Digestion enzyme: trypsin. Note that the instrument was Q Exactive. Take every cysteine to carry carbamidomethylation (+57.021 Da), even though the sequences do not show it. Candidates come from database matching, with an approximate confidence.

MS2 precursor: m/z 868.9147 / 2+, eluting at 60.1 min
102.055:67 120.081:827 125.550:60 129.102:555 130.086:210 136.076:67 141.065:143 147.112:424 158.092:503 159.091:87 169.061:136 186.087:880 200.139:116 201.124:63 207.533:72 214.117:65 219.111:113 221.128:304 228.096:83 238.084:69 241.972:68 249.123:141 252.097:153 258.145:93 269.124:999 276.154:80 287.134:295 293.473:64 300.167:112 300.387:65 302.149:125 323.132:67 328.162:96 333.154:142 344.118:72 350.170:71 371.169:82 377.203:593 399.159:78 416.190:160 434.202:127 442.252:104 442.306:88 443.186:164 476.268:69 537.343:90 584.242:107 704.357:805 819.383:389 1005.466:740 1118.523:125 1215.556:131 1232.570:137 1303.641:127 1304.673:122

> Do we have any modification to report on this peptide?
The answer is no.

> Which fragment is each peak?
immonium E = 102.055 | immonium F = 120.081 | y1-H2O = 129.102 | y1-NH3 = 130.086 | y1 = 147.112 | a2 = 158.092 | immonium W = 159.091 | b2-NH3 = 169.061 | b2 = 186.087 | int VT = 201.124 | int NV = 214.117 | int FA = 219.111 | int TF-CO = 221.128 | int TF = 249.123 | y2-H2O = 258.145 | b3-H2O = 269.124 | y2 = 276.154 | b3 = 287.134 | int GGNV = 328.162 | int FAN = 333.154 | int DGGN = 344.118 | y3 = 377.203 | b4-H2O = 416.190 | b4 = 434.202 | y4 = 476.268 | y7 = 704.357 | y8 = 819.383 | y9 = 1005.466 | y11-NH3 = 1215.556 | y11 = 1232.570 | y12 = 1303.641

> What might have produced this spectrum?
NATFANIWDGGNVTEK 0.99

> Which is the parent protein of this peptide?
Maltodextrin-binding protein (HMPREF9195_02129, A0AA87NKD9, Treponema medium), residues 378 to 393.

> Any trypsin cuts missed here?
None present.